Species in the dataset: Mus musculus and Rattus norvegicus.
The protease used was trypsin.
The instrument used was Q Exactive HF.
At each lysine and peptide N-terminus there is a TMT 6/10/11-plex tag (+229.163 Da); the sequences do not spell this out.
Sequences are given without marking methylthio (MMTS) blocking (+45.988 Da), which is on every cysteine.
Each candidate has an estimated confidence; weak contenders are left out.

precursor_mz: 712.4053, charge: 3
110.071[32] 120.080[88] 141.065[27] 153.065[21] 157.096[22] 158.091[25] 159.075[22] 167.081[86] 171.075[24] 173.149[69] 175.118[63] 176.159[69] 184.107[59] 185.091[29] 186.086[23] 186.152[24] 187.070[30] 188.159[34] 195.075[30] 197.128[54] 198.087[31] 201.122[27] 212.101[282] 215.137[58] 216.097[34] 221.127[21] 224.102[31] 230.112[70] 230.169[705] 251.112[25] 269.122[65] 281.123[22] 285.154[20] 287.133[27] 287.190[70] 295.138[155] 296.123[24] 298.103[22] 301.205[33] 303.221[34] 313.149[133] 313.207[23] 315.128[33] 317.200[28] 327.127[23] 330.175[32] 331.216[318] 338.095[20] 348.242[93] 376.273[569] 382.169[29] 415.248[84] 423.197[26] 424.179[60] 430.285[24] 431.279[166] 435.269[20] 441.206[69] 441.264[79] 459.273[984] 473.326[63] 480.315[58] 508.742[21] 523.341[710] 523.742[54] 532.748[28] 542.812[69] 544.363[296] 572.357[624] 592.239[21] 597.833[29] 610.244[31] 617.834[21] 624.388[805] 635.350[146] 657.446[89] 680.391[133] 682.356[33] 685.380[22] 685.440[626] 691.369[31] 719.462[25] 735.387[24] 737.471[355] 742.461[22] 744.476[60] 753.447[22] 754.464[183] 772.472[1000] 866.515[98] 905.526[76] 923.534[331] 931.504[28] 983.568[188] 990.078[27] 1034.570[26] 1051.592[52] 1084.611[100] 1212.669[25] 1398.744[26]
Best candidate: TQILSPNTQGELTFK 0.99
Mods: only the fixed ones | Molecular formula: C90[13C]8H161N21[15N]2O29 | Precursor mass error: -4.6 ppm | Cleavages seen: 13 of 14 | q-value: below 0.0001 | From protein: N-acetylgalactosamine kinase (Galk2, Q5XIG6) | Protein positions: 313-327 | Organism: Rattus norvegicus | Order not fixed by the main ion series: P6-N7
Annotation: 120.080 (immonium F); 157.096 (int. SP-CO); 158.091 (int. QG-CO); 159.075 (int. GE-CO); 167.081 (int. SP-H2O); 184.107 (int. PN-CO); 185.091 (int. SP); 186.086 (int. QG); 187.070 (int. GE); 197.128 (int. LT-H2O); 198.087 (int. NT-H2O); 201.122 (int. LS); 212.101 (int. PN); 215.137 (int. LT); 216.097 (int. NT); 230.112 (int. TQ); 230.169 (tag ion); 269.122 (int. TQG-H2O); 287.133 (int. TQG); 295.138 (int. PNT-H2O); 303.221 (a(1)); 313.149 (int. PNT); 315.128 (int. QGE); 331.216 (b(1)); 376.273 (y(1)); 431.279 (a(2)); 441.206 (int. PNTQ); 441.264 (b(2)-H2O); 459.273 (b(2)); 523.341 (y(2)); 544.363 (a(3)); 572.357 (b(3)); 624.388 (y(3)); 657.446 (a(4)); 685.440 (b(4)); 719.462 (y(4)-H2O); 737.471 (y(4)); 744.476 (a(5)); 754.464 (b(5)-H2O); 772.472 (b(5)); 866.515 (y(5)); 905.526 (y(6)-H2O); 923.534 (y(6)); 983.568 (b(7)); 1034.570 (y(7)-NH3); 1051.592 (y(7)); 1084.611 (b(8)); 1212.669 (b(9)); 1398.744 (b(11))